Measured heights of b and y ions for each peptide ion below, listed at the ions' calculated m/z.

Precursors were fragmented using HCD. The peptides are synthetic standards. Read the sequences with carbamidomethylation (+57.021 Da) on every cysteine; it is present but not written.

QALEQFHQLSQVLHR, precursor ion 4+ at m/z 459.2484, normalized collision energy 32
m_z 156.593, I 0.077, assignment y2^2
m_z 175.119, I 0.396, assignment y1
m_z 200.103, I 0.052, assignment b2
m_z 213.135, I 0.109, assignment y3^2
m_z 262.669, I 0.065, assignment y4^2
m_z 312.178, I 0.617, assignment y2
m_z 313.187, I 0.085, assignment b3
m_z 326.698, I 0.012, assignment y5^2
m_z 370.214, I 0.037, assignment y6^2
m_z 373.212, I 0.029, assignment y9^3
m_z 422.235, I 0.027, assignment y10^3
m_z 425.262, I 1.000, assignment y3
m_z 426.756, I 0.017, assignment y7^2
m_z 427.711, I 0.032, assignment b7^2
m_z 442.230, I 0.013, assignment b4
m_z 464.921, I 0.017, assignment y11^3
m_z 490.785, I 0.019, assignment y8^2
m_z 491.741, I 0.018, assignment b8^2
m_z 507.936, I 0.015, assignment y12^3
m_z 524.330, I 0.503, assignment y4
m_z 545.630, I 0.013, assignment y13^3
m_z 548.283, I 0.018, assignment b9^2
m_z 559.315, I 0.151, assignment y9^2
m_z 591.799, I 0.056, assignment b10^2
m_z 632.849, I 0.136, assignment y10^2
m_z 652.389, I 0.163, assignment y5
m_z 696.878, I 0.045, assignment y11^2
m_z 705.362, I 0.021, assignment b12^2
m_z 739.421, I 0.196, assignment y6
m_z 761.400, I 0.081, assignment y12^2
m_z 761.904, I 0.049, assignment b13^2
m_z 817.942, I 0.008, assignment y13^2
m_z 854.416, I 0.009, assignment b7
m_z 1117.623, I 0.016, assignment y9
m_z 1264.691, I 0.005, assignment y10

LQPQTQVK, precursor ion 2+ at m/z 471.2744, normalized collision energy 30
m_z 147.113, I 0.044, assignment y1
m_z 242.150, I 0.316, assignment b2
m_z 246.181, I 0.013, assignment y2
m_z 350.703, I 0.355, assignment y6^2
m_z 475.287, I 0.078, assignment y4
m_z 603.346, I 0.023, assignment y5
m_z 700.399, I 1.000, assignment y6

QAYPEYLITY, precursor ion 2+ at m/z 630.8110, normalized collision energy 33
m_z 182.081, I 0.691, assignment y1
m_z 200.103, I 0.056, assignment b2
m_z 283.129, I 1.000, assignment y2
m_z 363.166, I 0.240, assignment b3
m_z 589.262, I 0.098, assignment b5
m_z 752.325, I 0.384, assignment b6
m_z 865.409, I 0.301, assignment b7

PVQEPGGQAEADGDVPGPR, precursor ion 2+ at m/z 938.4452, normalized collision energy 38
m_z 175.119, I 0.024, assignment y1
m_z 197.128, I 0.275, assignment b2
m_z 272.172, I 0.040, assignment y2
m_z 325.187, I 0.502, assignment b3
m_z 329.193, I 0.035, assignment y3
m_z 426.246, I 0.467, assignment y4
m_z 454.230, I 0.154, assignment b4
m_z 525.314, I 1.000, assignment y5
m_z 551.282, I 0.010, assignment b5
m_z 640.341, I 0.018, assignment y6
m_z 665.325, I 0.008, assignment b7
m_z 697.363, I 0.530, assignment y7
m_z 711.834, I 0.070, assignment y15^2
m_z 812.390, I 0.089, assignment y8
m_z 883.427, I 0.182, assignment y9
m_z 1012.469, I 0.124, assignment y10
m_z 1083.506, I 0.167, assignment y11
m_z 1211.565, I 0.029, assignment y12
m_z 1268.587, I 0.060, assignment y13
m_z 1325.608, I 0.106, assignment y14
m_z 1422.661, I 0.595, assignment y15
m_z 1551.703, I 0.056, assignment y16
m_z 1679.762, I 0.011, assignment y17

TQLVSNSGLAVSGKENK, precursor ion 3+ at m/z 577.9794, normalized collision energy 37
m_z 147.113, I 0.229, assignment y1
m_z 230.114, I 1.000, assignment b2
m_z 261.156, I 0.456, assignment y2
m_z 343.198, I 0.218, assignment b3
m_z 390.198, I 0.066, assignment y3
m_z 416.730, I 0.060, assignment y8^2
m_z 575.315, I 0.135, assignment y5
m_z 645.836, I 0.094, assignment y13^2
m_z 662.347, I 0.525, assignment y6
m_z 695.370, I 0.092, assignment y14^2
m_z 761.415, I 0.318, assignment y7
m_z 832.452, I 0.479, assignment y8
m_z 945.536, I 0.104, assignment y9
m_z 1002.558, I 0.168, assignment y10
m_z 1089.590, I 0.097, assignment y11
m_z 1290.665, I 0.108, assignment y13

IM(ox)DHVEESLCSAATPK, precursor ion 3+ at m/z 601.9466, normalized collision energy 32
m_z 147.113, I 0.160, assignment y1
m_z 244.166, I 0.757, assignment y2
m_z 261.127, I 0.028, assignment b2
m_z 306.644, I 0.028, assignment b5^2
m_z 345.213, I 0.181, assignment y3
m_z 367.679, I 0.162, assignment y7^2
m_z 371.165, I 0.108, assignment b6^2
m_z 376.154, I 0.028, assignment b3
m_z 416.250, I 0.099, assignment y4
m_z 424.221, I 0.029, assignment y8^2
m_z 435.687, I 0.123, assignment b7^2
m_z 479.203, I 0.241, assignment b8^2
m_z 487.287, I 0.255, assignment y5
m_z 513.213, I 0.165, assignment b4
m_z 535.745, I 0.030, assignment b9^2
m_z 574.320, I 0.811, assignment y6
m_z 612.281, I 0.208, assignment b5
m_z 734.350, I 1.000, assignment y7
m_z 741.324, I 0.205, assignment b6
m_z 845.874, I 0.029, assignment y15^2
m_z 847.434, I 0.118, assignment y8
m_z 870.366, I 0.235, assignment b7
m_z 934.466, I 0.079, assignment y9
m_z 957.398, I 0.456, assignment b8
m_z 1063.509, I 0.029, assignment y10
m_z 1070.482, I 0.102, assignment b9
m_z 1192.551, I 0.025, assignment y11

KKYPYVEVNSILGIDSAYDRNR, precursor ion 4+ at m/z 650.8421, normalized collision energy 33
m_z 129.102, I 0.084, assignment b2^2
m_z 175.119, I 0.059, assignment y1
m_z 223.135, I 0.047, assignment y3^2
m_z 257.197, I 0.032, assignment b2
m_z 289.162, I 0.025, assignment y2
m_z 340.692, I 0.013, assignment b5^2
m_z 390.226, I 0.029, assignment b6^2
m_z 397.699, I 0.008, assignment y6^2
m_z 420.261, I 0.066, assignment b3
m_z 441.215, I 0.389, assignment y7^2
m_z 445.263, I 0.110, assignment y3
m_z 454.747, I 0.049, assignment b7^2
m_z 498.728, I 0.056, assignment y8^2
m_z 504.282, I 0.035, assignment b8^2
m_z 517.313, I 0.011, assignment b4
m_z 555.270, I 0.068, assignment y9^2
m_z 560.290, I 0.013, assignment y4
m_z 561.303, I 0.036, assignment b9^2
m_z 583.781, I 0.782, assignment y10^2
m_z 604.819, I 0.044, assignment b10^2
m_z 640.323, I 1.000, assignment y11^2
m_z 661.361, I 0.021, assignment b11^2
m_z 680.377, I 0.049, assignment b5
m_z 696.865, I 0.219, assignment y12^2
m_z 719.369, I 0.016, assignment b19^3
m_z 740.381, I 0.335, assignment y13^2
m_z 779.445, I 0.070, assignment b6
m_z 794.390, I 0.012, assignment y6
m_z 797.403, I 0.462, assignment y14^2
m_z 809.417, I 0.023, assignment b21^3
m_z 846.937, I 0.148, assignment y15^2
m_z 881.422, I 0.039, assignment y7
m_z 908.488, I 0.097, assignment b7
m_z 911.458, I 0.127, assignment y16^2
m_z 960.992, I 0.027, assignment y17^2
m_z 1007.556, I 0.031, assignment b8
m_z 1121.599, I 0.012, assignment b9
m_z 1208.631, I 0.016, assignment b10

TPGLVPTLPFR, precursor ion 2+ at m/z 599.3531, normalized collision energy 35
m_z 175.119, I 0.131, assignment y1
m_z 199.108, I 0.114, assignment b2
m_z 256.129, I 0.184, assignment b3
m_z 322.187, I 0.012, assignment y2
m_z 365.716, I 0.051, assignment y6^2
m_z 369.213, I 0.212, assignment b4
m_z 419.240, I 0.056, assignment y3
m_z 468.282, I 0.098, assignment b5
m_z 532.324, I 0.019, assignment y4
m_z 548.829, I 0.051, assignment y10^2
m_z 633.372, I 0.037, assignment y5
m_z 730.425, I 1.000, assignment y6
m_z 829.493, I 0.223, assignment y7
m_z 942.577, I 0.053, assignment y8
m_z 999.599, I 0.143, assignment y9

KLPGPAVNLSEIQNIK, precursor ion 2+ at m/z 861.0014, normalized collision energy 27
m_z 147.113, I 0.021, assignment y1
m_z 242.186, I 0.025, assignment b2
m_z 260.197, I 0.018, assignment y2
m_z 339.239, I 0.004, assignment b3
m_z 374.240, I 0.027, assignment y3
m_z 396.261, I 0.009, assignment b4
m_z 502.298, I 0.021, assignment y4
m_z 553.814, I 0.004, assignment b11^2
m_z 564.350, I 0.003, assignment b6
m_z 579.330, I 0.001, assignment y10^2
m_z 610.356, I 0.005, assignment b12^2
m_z 615.382, I 0.021, assignment y5
m_z 663.375, I 0.054, assignment y12^2
m_z 674.385, I 0.010, assignment b13^2
m_z 691.886, I 0.018, assignment y13^2
m_z 731.407, I 0.032, assignment b14^2
m_z 740.412, I 1.000, assignment y14^2
m_z 744.425, I 0.011, assignment y6
m_z 777.462, I 0.004, assignment b8
m_z 787.949, I 0.017, assignment b15^2
m_z 796.954, I 0.079, assignment y15^2
m_z 831.457, I 0.041, assignment y7
m_z 890.546, I 0.006, assignment b9
m_z 944.541, I 0.017, assignment y8
m_z 977.578, I 0.002, assignment b10
m_z 1058.584, I 0.046, assignment y9
m_z 1106.620, I 0.014, assignment b11
m_z 1157.652, I 0.016, assignment y10
m_z 1219.704, I 0.011, assignment b12
m_z 1228.690, I 0.006, assignment y11
m_z 1325.742, I 0.016, assignment y12
m_z 1347.763, I 0.007, assignment b13
m_z 1382.764, I 0.013, assignment y13
m_z 1461.806, I 0.005, assignment b14
m_z 1479.817, I 0.037, assignment y14
m_z 1574.890, I 0.003, assignment b15
m_z 1592.901, I 0.003, assignment y15

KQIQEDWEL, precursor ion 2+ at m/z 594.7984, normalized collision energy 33
m_z 132.102, I 0.751, assignment y1
m_z 257.161, I 0.101, assignment b2
m_z 261.145, I 0.060, assignment y2
m_z 370.245, I 0.280, assignment b3
m_z 447.224, I 0.037, assignment y3
m_z 464.730, I 0.041, assignment b7^2
m_z 498.303, I 0.131, assignment b4
m_z 529.251, I 0.019, assignment b8^2
m_z 627.346, I 0.210, assignment b5
m_z 742.373, I 1.000, assignment b6
m_z 928.452, I 0.714, assignment b7
m_z 1057.495, I 0.274, assignment b8

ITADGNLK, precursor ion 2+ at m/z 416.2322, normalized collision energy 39
m_z 147.113, I 0.449, assignment y1
m_z 215.139, I 0.248, assignment b2
m_z 216.134, I 0.041, assignment y4^2
m_z 260.197, I 0.475, assignment y2
m_z 374.240, I 0.190, assignment y3
m_z 431.261, I 0.755, assignment y4
m_z 546.288, I 1.000, assignment y5
m_z 572.267, I 0.047, assignment b6
m_z 617.325, I 0.523, assignment y6
m_z 718.373, I 0.312, assignment y7

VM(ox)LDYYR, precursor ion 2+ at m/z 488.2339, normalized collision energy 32
m_z 175.119, I 0.112, assignment y1
m_z 247.111, I 0.257, assignment b2
m_z 338.182, I 0.059, assignment y2
m_z 360.195, I 0.012, assignment b3
m_z 365.182, I 0.002, assignment y5^2
m_z 438.700, I 0.048, assignment y6^2
m_z 475.222, I 0.011, assignment b4
m_z 501.246, I 0.421, assignment y3
m_z 616.273, I 0.391, assignment y4
m_z 638.285, I 0.005, assignment b5
m_z 729.357, I 1.000, assignment y5
m_z 876.392, I 0.178, assignment y6

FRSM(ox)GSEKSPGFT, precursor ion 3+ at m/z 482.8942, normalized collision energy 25
m_z 120.066, I 0.728, assignment y1
m_z 267.134, I 0.087, assignment y2
m_z 269.626, I 0.011, assignment b4^2
m_z 298.136, I 0.009, assignment b5^2
m_z 304.177, I 0.031, assignment b2
m_z 341.652, I 0.050, assignment b6^2
m_z 391.209, I 0.012, assignment b3
m_z 406.174, I 0.008, assignment b7^2
m_z 421.208, I 0.027, assignment y4
m_z 470.221, I 0.016, assignment b8^2
m_z 508.240, I 0.007, assignment y5
m_z 513.737, I 0.054, assignment b9^2
m_z 538.244, I 0.033, assignment b4
m_z 562.264, I 0.018, assignment b10^2
m_z 572.253, I 0.014, assignment y11^2
m_z 590.774, I 0.654, assignment b11^2
m_z 595.266, I 0.029, assignment b5
m_z 636.335, I 0.041, assignment y6
m_z 650.304, I 0.119, assignment y12^2
m_z 664.309, I 1.000, assignment b12^2
m_z 682.298, I 0.029, assignment b6
m_z 765.378, I 0.049, assignment y7
m_z 811.340, I 0.076, assignment b7
m_z 852.410, I 0.005, assignment y8
m_z 909.431, I 0.006, assignment y9
m_z 939.435, I 0.018, assignment b8
m_z 1026.467, I 0.008, assignment b9